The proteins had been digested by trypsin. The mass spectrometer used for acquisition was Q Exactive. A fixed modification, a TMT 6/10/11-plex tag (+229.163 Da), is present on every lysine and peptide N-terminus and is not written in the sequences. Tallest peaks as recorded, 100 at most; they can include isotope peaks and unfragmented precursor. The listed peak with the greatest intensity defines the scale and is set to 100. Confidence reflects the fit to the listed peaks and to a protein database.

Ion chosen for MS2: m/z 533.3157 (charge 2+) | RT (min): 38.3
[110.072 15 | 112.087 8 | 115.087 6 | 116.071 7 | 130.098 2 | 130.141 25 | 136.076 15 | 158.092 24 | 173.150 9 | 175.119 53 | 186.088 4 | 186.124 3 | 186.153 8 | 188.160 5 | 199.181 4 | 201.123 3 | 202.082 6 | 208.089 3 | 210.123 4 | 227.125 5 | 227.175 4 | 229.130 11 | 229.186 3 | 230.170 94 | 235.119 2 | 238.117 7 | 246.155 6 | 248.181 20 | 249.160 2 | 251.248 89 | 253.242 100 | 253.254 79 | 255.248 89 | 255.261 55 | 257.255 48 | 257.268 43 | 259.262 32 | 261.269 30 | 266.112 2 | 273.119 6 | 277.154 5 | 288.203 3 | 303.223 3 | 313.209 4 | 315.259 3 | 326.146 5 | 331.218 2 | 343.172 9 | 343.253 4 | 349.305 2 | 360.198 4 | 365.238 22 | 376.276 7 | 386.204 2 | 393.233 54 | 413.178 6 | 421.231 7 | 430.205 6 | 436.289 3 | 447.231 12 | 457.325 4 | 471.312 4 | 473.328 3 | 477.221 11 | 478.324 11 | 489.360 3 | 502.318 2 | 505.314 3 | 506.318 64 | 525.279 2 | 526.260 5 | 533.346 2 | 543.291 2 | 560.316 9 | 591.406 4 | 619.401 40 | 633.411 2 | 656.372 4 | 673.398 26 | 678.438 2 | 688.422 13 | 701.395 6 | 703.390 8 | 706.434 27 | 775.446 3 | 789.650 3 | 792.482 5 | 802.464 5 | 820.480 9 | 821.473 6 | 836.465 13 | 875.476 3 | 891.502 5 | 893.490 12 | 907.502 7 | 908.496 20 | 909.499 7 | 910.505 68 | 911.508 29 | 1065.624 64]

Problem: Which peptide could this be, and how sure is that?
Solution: YLLSNAR
Match confidence: firm, 99%

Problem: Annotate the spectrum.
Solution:
175.119	y1
246.155	y2
360.198	y3
447.231	y4
560.316	y5
673.398	y6
393.233	b1
506.318	b2
619.401	b3
706.434	b4
820.480	b5
158.092	y1-NH3
229.130	y2-NH3
343.172	y3-NH3
430.205	y4-NH3
543.291	y5-NH3
656.372	y6-NH3
688.422	b4-H2O
802.464	b5-H2O
365.238	a1
478.324	a2
591.406	a3
678.438	a4
792.482	a5
1065.624	parent
273.119	internal SNA
386.204	internal LSNA
112.087	Imm-R-NH3
136.076	Imm-Y
230.170	cleaved tag
130.141	tag reporter

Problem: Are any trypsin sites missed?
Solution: The peptide contains none.

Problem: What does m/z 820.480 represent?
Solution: m/z 820.480 is identified as b5, representing the first 5 residues (YLLSN), charge 1+.